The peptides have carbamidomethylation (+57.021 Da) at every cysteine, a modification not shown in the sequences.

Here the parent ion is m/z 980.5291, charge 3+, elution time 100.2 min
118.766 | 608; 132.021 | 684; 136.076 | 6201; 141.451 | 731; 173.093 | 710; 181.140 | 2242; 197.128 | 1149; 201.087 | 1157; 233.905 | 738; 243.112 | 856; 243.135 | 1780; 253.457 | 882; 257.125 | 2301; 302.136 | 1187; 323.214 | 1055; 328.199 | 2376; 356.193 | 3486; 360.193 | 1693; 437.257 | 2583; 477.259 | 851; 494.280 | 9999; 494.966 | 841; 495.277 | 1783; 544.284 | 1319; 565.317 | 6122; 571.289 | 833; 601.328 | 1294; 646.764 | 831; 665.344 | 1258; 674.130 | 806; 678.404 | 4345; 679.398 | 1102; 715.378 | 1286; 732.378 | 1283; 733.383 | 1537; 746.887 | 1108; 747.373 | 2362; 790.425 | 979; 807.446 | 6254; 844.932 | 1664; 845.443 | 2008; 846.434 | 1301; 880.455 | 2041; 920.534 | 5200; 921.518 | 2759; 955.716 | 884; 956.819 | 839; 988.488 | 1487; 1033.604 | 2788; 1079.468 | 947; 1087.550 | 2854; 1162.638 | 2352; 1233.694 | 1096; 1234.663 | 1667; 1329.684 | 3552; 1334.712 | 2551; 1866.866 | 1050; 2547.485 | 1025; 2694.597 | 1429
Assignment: VGAGAPVYMAAVLEYLTAEILELAGNAAR[+6.0201] (confident)
PTMs: a heavy SILAC label on R29
Molecular formula: C126[13C]6H213N33O40S
Cleavages seen: 18 of 28
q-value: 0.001
Measured neutral mass: 2938.565 Da
Order not shown by the fragments: V1-A5, P6-Y8, L13-E14, Y15-L16
Annotated peaks:
136.076,imm Y
173.093,int TA
181.140,y1
197.128,int PV
201.087,int AE
243.112,int AGN
243.135,int LE
257.125,int NAA
302.136,int TAE
323.214,y3
328.199,a5
356.193,b5
360.193,int PVY
437.257,y4
477.259,y5-NH3
494.280,y5
565.317,y6
678.404,y7
715.378,b8
790.425,y8-NH3
807.446,y8
846.434,b9
920.534,y9
988.488,b11
1033.604,y10
1087.550,b12
1162.638,y11
1233.694,y12
1329.684,b14
1334.712,y13

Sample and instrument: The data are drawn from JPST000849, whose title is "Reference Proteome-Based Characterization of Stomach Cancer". The sample originates from Homo sapiens. Experimental condition: strain: SNU-5; material: cells; health: stomach cancer; fraction: fraction 7. Enzymatic digestion was performed using trypsin. Peptides were fragmented with HCD and the spectra were recorded on Q Exactive.